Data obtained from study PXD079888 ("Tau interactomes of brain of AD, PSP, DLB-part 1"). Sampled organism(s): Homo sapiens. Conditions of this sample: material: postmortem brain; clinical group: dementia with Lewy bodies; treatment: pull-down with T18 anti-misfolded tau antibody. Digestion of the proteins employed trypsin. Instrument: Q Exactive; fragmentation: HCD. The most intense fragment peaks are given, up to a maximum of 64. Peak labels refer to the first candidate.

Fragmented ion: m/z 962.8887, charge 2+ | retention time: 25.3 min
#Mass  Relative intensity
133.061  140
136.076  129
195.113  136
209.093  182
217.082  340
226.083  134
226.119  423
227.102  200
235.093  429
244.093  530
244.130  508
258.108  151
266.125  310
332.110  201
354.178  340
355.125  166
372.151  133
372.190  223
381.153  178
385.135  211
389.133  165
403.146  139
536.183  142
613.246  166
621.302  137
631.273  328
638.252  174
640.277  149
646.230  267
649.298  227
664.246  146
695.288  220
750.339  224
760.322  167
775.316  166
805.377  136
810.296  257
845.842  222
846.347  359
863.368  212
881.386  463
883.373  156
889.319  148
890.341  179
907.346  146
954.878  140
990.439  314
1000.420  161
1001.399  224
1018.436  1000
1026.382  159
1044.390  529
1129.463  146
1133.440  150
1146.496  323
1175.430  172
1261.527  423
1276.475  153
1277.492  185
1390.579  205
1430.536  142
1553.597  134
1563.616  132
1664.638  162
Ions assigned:
| m/z | ion |
|---|---|
| 235.09 | y_2 +TD |
| 536.18 | y_5 +EGD |
| 664.25 | y_6 +Q |
| 907.35 | y_8 +QD |
| 1044.39 | y_9 +H |
| 1175.43 | y_10 +M |
| 1276.48 | y_11 +T |
| 1553.60 | y_14 +GGY |
| 244.13 | b_2 +KD |
| 372.19 | b_3 +Q |
| 649.30 | b_6 +GGY |
| 750.34 | b_7 +T |
| 881.39 | b_8 +M |
| 1018.44 | b_9 +H |
| 1146.50 | b_10 +Q |
| 1261.53 | b_11 +D |
| 631.27 | b_11 2+ |
| 695.29 | b_12 2+ +Q |
| 845.84 | b_15 2+ +EGD |
| 217.08 | y_2-H2O |
| 332.11 | y_3-H2O |
| 389.13 | y_4-H2O |
| 646.23 | y_6-H2O |
| 889.32 | y_8-H2O |
| 1026.38 | y_9-H2O |
| 1664.64 | y_15-NH3 |
| 890.34 | y_16-NH3 2+ |
| 226.12 | b_2-H2O |
| 227.10 | b_2-NH3 |
| 354.18 | b_3-H2O |
| 863.37 | b_8-H2O |
| 1000.42 | b_9-H2O |
| 1001.40 | b_9-NH3 |
| 1129.46 | b_10-NH3 |
| 621.30 | a_6 |
| 244.09 | DQ internal |
| 258.11 | QE internal |
| 266.13 | HQ internal |
| 372.15 | QDQ internal |
| 381.15 | HQD internal |
| 403.15 | EGDT internal |
| 136.08 | imm(Y) |
| 846.35 | b_15 2+ iso1 |
Sequences that fit: {"KDQGGYTMHQDQEGDTD": 0.90, "DKQGGYTMHQDQEGDTD": 0.05}
PTMs: none | Theoretical neutral mass: 1923.7541 Da | Bonds covered: 10 of 16 | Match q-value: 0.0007 | Source protein: Microtubule-associated protein tau (MAPT, P10636) | Organism: Homo sapiens | Measured neutral mass: 1923.763 Da | Order not fixed by the main ion series: K1-D2, G4-Y6, E13-D15, T16-D17